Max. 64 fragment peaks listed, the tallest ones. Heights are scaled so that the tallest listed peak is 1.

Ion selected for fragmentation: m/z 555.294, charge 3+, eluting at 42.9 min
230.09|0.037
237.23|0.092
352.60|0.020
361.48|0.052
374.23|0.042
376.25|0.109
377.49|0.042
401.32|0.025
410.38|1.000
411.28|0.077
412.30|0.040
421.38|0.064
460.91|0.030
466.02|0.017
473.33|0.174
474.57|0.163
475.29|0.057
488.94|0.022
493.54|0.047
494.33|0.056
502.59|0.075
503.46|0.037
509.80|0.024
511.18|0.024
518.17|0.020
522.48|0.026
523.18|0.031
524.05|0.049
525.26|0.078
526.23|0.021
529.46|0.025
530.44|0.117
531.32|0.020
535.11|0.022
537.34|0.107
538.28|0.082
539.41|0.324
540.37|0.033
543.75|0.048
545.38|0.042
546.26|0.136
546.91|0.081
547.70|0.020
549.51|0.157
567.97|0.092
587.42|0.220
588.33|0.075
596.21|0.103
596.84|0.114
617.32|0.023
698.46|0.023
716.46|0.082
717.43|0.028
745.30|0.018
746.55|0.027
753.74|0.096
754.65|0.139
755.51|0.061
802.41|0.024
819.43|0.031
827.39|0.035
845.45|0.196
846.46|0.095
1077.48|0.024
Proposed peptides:
1. [+229.1629]-RGSSSDEEGGPK[+229.1629] | 0.99
Chemical formula: C62[13C]8H116N18[15N]2O26; Calculated mass: 1662.8579 Da; Bonds covered: 6 of 11; From protein: A-kinase anchor protein 12 (AKAP12, Q02952); Position in protein: 694-705; Order taken from the database: R1-S4, S5-D6
Matched peaks: y2++ = 237.23, y1+ = 376.25, b6++ = 410.38, y2+ = 473.33, y3+ or b3+ = 530.44, b8++ = 539.41, precursor-H2O+++ = 549.51, y9++ or b9++ = 567.97, y4+ = 587.42, y4+ 13C = 588.33, b10++ = 596.21, b4+ = 617.32, y5-H2O+ = 698.46, y5+ = 716.46, y5+ 13C = 717.43, b6+ = 819.43, y6+ = 845.45, y6+ 13C = 846.46, b8+ = 1077.48

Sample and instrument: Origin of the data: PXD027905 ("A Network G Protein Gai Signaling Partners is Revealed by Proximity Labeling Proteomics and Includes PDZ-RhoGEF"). Origin (species): Homo sapiens. Proteins were cut into peptides with trypsin. Spectra were recorded on Orbitrap Fusion using CID fragmentation. Fragment m/z values are accurate only to about 0.5.